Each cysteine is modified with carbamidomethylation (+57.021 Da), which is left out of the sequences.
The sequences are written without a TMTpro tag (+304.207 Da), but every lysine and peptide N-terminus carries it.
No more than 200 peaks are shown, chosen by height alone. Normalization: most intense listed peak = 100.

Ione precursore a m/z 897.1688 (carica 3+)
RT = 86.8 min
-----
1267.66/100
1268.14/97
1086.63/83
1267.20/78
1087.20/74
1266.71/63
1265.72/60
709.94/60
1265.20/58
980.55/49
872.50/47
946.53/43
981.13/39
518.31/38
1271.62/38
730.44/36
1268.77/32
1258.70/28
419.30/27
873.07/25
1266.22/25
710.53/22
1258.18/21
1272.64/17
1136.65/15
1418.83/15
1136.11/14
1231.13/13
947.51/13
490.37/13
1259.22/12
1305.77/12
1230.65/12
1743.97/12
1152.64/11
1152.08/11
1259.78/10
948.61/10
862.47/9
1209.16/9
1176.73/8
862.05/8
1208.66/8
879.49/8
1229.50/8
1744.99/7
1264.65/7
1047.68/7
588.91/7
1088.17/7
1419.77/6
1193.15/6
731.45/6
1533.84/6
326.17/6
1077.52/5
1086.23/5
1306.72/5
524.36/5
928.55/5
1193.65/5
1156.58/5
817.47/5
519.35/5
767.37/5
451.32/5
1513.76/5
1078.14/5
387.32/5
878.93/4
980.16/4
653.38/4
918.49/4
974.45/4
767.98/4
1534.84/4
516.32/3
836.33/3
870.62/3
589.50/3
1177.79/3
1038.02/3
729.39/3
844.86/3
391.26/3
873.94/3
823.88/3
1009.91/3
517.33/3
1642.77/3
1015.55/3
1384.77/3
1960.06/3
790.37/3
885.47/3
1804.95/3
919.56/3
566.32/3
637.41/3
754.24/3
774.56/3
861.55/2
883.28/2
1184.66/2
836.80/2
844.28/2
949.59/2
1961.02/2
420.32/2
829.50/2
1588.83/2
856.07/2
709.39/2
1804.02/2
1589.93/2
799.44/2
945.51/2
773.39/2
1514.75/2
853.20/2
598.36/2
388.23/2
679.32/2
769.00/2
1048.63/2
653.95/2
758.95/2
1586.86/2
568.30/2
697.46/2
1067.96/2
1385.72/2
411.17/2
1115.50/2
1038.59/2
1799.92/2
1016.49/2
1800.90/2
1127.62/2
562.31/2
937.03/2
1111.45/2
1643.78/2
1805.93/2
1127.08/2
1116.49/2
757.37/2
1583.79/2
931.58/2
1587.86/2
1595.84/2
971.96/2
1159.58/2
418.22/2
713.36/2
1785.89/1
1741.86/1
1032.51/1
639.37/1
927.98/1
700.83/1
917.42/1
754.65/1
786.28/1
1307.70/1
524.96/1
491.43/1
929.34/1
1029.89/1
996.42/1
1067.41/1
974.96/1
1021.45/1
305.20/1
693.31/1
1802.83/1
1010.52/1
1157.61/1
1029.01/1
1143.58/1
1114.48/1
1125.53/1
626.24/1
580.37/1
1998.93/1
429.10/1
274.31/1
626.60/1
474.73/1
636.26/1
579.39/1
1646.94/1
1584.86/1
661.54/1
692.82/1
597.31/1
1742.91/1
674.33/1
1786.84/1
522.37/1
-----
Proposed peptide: NVPDSEPLDIEEVKEIVR
Confidence: almost certain
Other candidates: none found
Mods: only the fixed ones
Monoisotopic mass: 2688.4831 Da
Intensity explained: 40%
Bonds covered: 16 of 17
Organism: Streptomyces formicae
Precursor neutral mass: 2688.485 Da
Interpreted peaks: 387.32 y3, 516.32 y4, 948.61 y5, 1047.68 y6, 524.36 y6++, 1176.73 y7, 588.91 y7++, 1305.77 y8, 1418.83 y9, 709.94 y9++, 1533.84 y10, 1743.97 y12, 872.50 y12++, 1960.06 y14, 980.55 y14++, 1038.02 y15++, 1086.63 y16++, 1136.11 y17++, 419.30 b1, 518.31 b2, 730.44 b4, 817.47 b5, 946.53 b6, 1156.58 b8, 1271.62 b9, 1384.77 b10, 1513.76 b11, 1642.77 b12, 1152.08 b15++, 1209.16 b16++, 1258.18 b17++, 598.36 b3-NH3, 799.44 b5-H2O, 862.47 b13-H2O++, 391.26 a1, 490.37 a2, 918.49 a6, 1015.55 a7, 420.32 b1 iso1, 519.35 b2 iso1, 731.45 b4 iso1, 947.51 b6 iso1, 949.59 y5 iso1, 1048.63 y6 iso1, 1157.61 b8 iso1, 1177.79 y7 iso1, 1272.64 b9 iso1, 1306.72 y8 iso1, 1385.72 b10 iso1, 1419.77 y9 iso1, 1514.75 b11 iso1, 1534.84 y10 iso1, 1643.78 b12 iso1, 1744.99 y12 iso1, 1961.02 y14 iso1

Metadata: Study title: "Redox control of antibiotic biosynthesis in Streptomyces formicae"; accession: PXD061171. The sample originates from Streptomyces formicae. Sample conditions: material: whole-cell biomass; medium: SFM agar; time: 5 days growth. Proteins were digested with trypsin. Spectra were acquired by CID fragmentation; the instrument was Orbitrap Eclipse. The fragment scans are low resolution (about ±0.5 m/z).